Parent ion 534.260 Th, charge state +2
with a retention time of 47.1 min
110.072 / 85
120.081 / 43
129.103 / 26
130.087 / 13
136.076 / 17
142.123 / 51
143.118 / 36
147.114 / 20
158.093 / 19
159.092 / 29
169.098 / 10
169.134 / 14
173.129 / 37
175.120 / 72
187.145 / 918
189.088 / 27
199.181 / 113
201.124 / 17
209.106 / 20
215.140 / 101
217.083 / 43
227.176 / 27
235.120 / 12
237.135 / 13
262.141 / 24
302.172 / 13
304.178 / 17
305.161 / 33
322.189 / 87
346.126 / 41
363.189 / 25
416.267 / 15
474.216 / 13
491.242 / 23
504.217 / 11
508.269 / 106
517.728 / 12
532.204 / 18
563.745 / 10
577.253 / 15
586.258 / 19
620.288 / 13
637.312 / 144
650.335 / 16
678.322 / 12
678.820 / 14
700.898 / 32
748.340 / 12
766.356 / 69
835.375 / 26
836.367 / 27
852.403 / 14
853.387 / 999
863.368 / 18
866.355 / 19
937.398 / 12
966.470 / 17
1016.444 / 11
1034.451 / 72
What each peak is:
y(1)	175.12
y(2)	322.19
y(3)	508.27
y(4)	637.31
y(5)	766.36
y(6)	853.39
y(7)	966.47
b(2)	215.14
b(3)	302.17
y(1)-NH3	158.09
y(2)-H2O	304.18
y(2)-NH3	305.16
y(3)-NH3	491.24
y(4)-NH3	620.29
y(5)-H2O	748.34
y(6)-H2O	835.38
y(6)-NH3	836.37
a(2)	187.15
int(IS-CO)	173.13
int(SQ(deam)-CO)	189.09
int(IS)	201.12
int(SQ(deam))	217.08
int(SQ(deam)E)	346.13
int(SQ(deam)EW)	532.20
Imm-F	120.08
Imm-W	159.09
Ranked matches:
#1 TISQ(deam)EWFR (90%)
Modifications: deamidation on Q4
Chemical formula: C49H70N12O15
Calculated mass: 1066.5084 Da
Intensity explained: 78%
Backbone bonds with an ion: 7 of 7
Source protein: KN motif and ankyrin repeat domain-containing protein 4 (KANK4, Q5T7N3)
Protein positions: 779-786
Organism: Homo sapiens
Precursor neutral mass: 1066.505 Da
Order not fixed by the main ion series: none

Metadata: Organism of origin: Homo sapiens. Fragmentation | HCD.